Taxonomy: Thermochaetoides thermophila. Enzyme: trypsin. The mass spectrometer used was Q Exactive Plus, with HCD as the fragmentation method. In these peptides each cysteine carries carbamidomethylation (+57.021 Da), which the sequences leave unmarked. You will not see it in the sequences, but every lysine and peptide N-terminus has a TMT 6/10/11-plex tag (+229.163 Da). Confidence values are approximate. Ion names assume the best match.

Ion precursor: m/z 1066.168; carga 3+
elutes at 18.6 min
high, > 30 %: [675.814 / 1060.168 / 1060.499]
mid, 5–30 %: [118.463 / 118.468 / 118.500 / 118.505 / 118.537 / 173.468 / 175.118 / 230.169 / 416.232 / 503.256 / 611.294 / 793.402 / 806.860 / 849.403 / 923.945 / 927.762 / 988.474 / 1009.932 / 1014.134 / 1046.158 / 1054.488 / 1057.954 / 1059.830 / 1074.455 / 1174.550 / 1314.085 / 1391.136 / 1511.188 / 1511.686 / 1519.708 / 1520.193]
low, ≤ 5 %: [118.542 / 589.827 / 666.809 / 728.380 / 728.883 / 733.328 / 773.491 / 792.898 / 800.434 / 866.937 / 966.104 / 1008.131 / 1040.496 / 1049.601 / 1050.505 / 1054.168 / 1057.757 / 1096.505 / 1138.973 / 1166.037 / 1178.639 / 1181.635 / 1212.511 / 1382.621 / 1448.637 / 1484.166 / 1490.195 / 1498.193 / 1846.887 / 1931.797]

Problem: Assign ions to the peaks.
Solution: parent-NH3 3+ (1060.499) | y13 2+ (675.814) | parent-H2O 3+ (1060.168) | y22 3+ (927.762) | y9 (849.403) | y12 2+ (611.294) | y10 2+ (503.256) | b23 2+ (1511.686) | cleaved tag (230.169) | y15 2+ (806.860) | b2 (416.232) | y1 (175.118) | y18 2+ (1009.932) | b15 2+ (1174.550) | b12 2+ (988.474) | b11 2+ (923.945) | y22 2+ (1391.136) | y19 2+ (1074.455) | b9 2+ iso1 (793.402) | b9 2+ (792.898) | y20 2+ (1138.973) | y23 3+ (966.104) | y23 2+ (1448.637) | y22-NH3 2+ (1382.621) | y13-H2O 2+ (666.809) | b6 2+ (589.827) | y21 2+ (1212.511) | b6 (1178.639) | b14 2+ (1096.505) | b5 (1049.601) | b15-NH3 2+ (1166.037) | y14 2+ (733.328) | b8 2+ iso1 (728.883) | b11 (1846.887) | b3 (773.491) | b8 2+ (728.380)

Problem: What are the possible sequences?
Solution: ADKFEEYNEFDESERPAASSSSSR
Confidence: 0.99